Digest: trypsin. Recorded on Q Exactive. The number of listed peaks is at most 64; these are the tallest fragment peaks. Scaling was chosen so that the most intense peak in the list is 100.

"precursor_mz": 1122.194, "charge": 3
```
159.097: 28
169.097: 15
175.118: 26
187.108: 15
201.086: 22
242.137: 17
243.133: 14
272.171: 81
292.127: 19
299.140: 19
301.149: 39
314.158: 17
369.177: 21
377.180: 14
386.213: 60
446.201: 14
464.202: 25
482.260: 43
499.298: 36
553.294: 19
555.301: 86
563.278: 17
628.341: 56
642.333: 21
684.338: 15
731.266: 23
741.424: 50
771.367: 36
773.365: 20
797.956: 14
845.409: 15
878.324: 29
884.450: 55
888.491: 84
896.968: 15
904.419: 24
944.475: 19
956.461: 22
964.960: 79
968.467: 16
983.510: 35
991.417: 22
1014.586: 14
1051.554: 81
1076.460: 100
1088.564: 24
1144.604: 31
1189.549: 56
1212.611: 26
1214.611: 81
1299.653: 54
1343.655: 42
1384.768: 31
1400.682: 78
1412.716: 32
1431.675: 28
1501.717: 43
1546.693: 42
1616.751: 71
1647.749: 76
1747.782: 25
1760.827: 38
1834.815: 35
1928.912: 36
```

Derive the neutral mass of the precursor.
Subtract 1.00728 from the m/z and multiply the result by 3: 3363.560 Da.

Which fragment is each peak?
mz,ion
175.118,y1 +R
272.171,y2 +P
386.213,y3 +N
499.298,y4 +L
628.341,y5 +E
741.424,y6 +L
888.491,y7 +F
1051.554,y8 +Y
1214.611,y9 +Y
1343.655,y10 +E
1400.682,y11 +G
1501.717,y12 +T
1616.751,y13 +D
1747.782,y14 +M
1834.815,y15 +S
187.108,b2 +SV
301.149,b3 +N
563.278,b5 +YV
169.097,b2-H2O
446.201,b4-H2O
845.409,b9-H2O
944.475,b10-H2O
243.133,int. LE
377.180,int. VNY

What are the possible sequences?
SVNYVGAATVEYLYSMDTGEYYFLELNPR 0.99

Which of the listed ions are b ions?
b2, b3 and b5.

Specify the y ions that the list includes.
y1, y2, y3, y4, y5, y6, y7, y8, y9, y10, y11, y12, y13, y14 and y15.

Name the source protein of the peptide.
Acetyl-CoA carboxylase 1 (ACC1, Q38970), residues 328 to 356 (not unique: other genes encoding it, 6).

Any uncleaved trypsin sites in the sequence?
No site was missed.